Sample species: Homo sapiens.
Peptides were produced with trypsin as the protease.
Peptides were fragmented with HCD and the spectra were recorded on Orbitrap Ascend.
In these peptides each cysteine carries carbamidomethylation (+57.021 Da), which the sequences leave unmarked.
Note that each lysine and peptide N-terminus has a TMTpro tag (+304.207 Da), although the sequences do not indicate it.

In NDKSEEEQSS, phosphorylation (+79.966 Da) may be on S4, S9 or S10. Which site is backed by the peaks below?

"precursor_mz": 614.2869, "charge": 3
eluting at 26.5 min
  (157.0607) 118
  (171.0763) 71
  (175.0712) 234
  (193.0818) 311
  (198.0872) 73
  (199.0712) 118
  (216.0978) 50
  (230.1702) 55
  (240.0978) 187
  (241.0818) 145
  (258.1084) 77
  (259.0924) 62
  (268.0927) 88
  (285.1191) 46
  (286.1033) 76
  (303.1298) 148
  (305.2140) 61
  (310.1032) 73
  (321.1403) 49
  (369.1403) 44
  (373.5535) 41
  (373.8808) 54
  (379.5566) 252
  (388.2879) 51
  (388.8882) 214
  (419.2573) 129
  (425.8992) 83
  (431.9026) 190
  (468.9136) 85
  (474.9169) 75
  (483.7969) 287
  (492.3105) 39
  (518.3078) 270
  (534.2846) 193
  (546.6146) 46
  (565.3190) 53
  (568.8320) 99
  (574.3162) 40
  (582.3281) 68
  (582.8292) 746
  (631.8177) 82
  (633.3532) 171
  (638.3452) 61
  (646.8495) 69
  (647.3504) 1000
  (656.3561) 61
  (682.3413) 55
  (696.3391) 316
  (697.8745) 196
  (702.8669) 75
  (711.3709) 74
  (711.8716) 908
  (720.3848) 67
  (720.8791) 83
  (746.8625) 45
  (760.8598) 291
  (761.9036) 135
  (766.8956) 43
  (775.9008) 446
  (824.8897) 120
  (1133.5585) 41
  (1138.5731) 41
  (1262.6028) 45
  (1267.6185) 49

The answer is S4, corresponding to NDKS[Phospho]EEEQSS. Agreement with y(2) at 193.0818, b(6)(2+) at 696.3391 and b(7)(2+) at 760.8598 is found for S4 but not for S9. The evidence from y(2) at 193.0818, b(6)(2+) at 696.3391 and b(7)(2+) at 760.8598 fits S4 and not S10.

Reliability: 0.99
Fragment annotation: 175.0712 (y(2)-H2O); 193.0818 (y(2)); 198.0872 (int QS-H2O); 216.0978 (int QS); 240.0978 (int EQ-H2O); 241.0818 (int EE-H2O); 258.1084 (int EQ); 259.0924 (int EE); 303.1298 (y(3)-H2O); 305.2140 (cleaved tag); 321.1403 (y(3)); 419.2573 (b(1)); 483.7969 (b(3)(2+)); 518.3078 (b(4)-H3PO4(2+)); 534.2846 (b(2)); 582.8292 (b(5)-H3PO4(2+)); 631.8177 (b(5)(2+)); 647.3504 (b(6)-H3PO4(2+)); 696.3391 (b(6)(2+)); 711.8716 (b(7)-H3PO4(2+)); 760.8598 (b(7)(2+)); 775.9008 (b(8)-H3PO4(2+)); 824.8897 (b(8)(2+))